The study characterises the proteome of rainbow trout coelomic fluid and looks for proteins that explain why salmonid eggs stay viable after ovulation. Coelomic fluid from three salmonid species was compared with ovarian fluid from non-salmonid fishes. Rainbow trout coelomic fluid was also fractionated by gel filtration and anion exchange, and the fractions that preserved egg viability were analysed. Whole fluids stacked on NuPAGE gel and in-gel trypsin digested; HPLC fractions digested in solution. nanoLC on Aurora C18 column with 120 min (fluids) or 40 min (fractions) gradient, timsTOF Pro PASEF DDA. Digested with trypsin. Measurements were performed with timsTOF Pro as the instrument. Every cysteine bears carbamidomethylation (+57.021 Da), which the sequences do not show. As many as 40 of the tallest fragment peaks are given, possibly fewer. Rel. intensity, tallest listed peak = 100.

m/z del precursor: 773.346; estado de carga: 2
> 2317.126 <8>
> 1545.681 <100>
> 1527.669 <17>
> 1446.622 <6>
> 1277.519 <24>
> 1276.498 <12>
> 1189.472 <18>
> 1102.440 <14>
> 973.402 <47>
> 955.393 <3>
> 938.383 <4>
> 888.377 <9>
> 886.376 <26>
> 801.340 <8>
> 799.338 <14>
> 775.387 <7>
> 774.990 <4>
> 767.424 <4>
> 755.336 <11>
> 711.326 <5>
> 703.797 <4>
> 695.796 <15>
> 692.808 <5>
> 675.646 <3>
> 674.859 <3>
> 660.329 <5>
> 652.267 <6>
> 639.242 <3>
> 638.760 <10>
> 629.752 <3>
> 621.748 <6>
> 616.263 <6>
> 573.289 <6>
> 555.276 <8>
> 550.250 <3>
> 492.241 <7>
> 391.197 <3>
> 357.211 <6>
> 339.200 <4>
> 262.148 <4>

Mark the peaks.
y2 262.148
b4-H2O 339.200
b4 357.211
y3 391.197
y4 492.241
b6-H2O 555.276
b6 573.289
y11-H2O^2+ 629.752
y11^2+ 638.760
y5 652.267
b7 660.329
y6 799.338
y7 886.376
y8-H2O 955.393
y8 973.402
y9 1102.440
y10 1189.472
y11 1276.498
y13 1446.622
parent 1545.681

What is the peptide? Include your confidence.
VGISSESSFCTESR (very strong, 99%)

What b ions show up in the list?
b4, b6 and b7.

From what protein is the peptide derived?
Myb-like domain-containing protein (GSONMT00014426001, A0A060WXL1, Oncorhynchus mykiss), residues 388 to 401 (shared; other genes: 5).

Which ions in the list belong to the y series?
y2, y3, y4, y5, y6, y7, y8, y9, y10, y11 and y13.

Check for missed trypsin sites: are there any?
Zero.